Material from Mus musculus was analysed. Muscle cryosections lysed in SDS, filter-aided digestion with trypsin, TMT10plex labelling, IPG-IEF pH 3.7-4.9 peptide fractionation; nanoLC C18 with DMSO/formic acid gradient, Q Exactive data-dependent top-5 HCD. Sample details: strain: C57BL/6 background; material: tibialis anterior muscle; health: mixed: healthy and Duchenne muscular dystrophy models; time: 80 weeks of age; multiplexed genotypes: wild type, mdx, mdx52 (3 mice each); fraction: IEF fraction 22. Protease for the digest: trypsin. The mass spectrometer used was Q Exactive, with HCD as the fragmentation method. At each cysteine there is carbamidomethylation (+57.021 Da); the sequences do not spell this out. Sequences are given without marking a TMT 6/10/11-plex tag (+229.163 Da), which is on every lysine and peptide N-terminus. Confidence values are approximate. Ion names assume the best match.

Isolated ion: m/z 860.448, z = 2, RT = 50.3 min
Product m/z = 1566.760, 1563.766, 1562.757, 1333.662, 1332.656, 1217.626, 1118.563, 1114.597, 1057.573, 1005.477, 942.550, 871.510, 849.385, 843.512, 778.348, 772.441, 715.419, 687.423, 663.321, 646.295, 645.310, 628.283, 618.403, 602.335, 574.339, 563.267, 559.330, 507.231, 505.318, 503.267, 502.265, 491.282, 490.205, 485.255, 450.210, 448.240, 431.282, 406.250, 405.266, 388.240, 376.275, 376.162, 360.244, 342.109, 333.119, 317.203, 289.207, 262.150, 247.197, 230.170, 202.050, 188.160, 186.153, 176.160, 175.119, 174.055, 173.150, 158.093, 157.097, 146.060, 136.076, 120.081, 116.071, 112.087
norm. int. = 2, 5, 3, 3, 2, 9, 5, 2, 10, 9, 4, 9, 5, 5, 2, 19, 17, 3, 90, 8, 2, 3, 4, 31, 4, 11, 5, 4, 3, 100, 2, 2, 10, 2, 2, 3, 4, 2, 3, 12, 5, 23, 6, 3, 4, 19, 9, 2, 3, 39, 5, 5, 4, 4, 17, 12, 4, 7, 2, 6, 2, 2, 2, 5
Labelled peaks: 112.087 (imm(R-NH3)), 157.097 (internal-GV), 158.093 (y1-NH3), 175.119 (y1), 230.170 (cleaved tag), 289.207 (a1), 317.203 (b1), 333.119 (internal-GGW[+31.9898]), 360.244 (a2), 376.162 (y2-NH3), 388.240 (b2), 450.210 (y3), 485.255 (b3-H2O), 490.205 (y4-NH3), 503.267 (b3), 507.231 (y4), 574.339 (a4), 602.335 (b4), 646.295 (y6-NH3), 663.321 (y6), 687.423 (a5), 715.419 (b5), 772.441 (b6), 778.348 (y7), 843.512 (a7), 849.385 (y8), 871.510 (b7), 942.550 (b8), 1005.477 (y10), 1057.573 (b9), 1114.597 (b10), 1118.563 (y11), 1217.626 (y12), 1332.656 (y13), 1333.662 (y13 13C)
Sequence: SADVLGVADGVGGW[+31.9898]R 90%
Molecular formula: C71[13C]4H119N20[15N]O25; Calculated monoisotopic mass: 1718.8791 Da; Explained intensity: 81%; Backbone bonds with an ion: 13 of 14; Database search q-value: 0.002; Taxon: Mus musculus; Precursor neutral mass: 1718.881 Da; Stretches of unproven order: G13-W14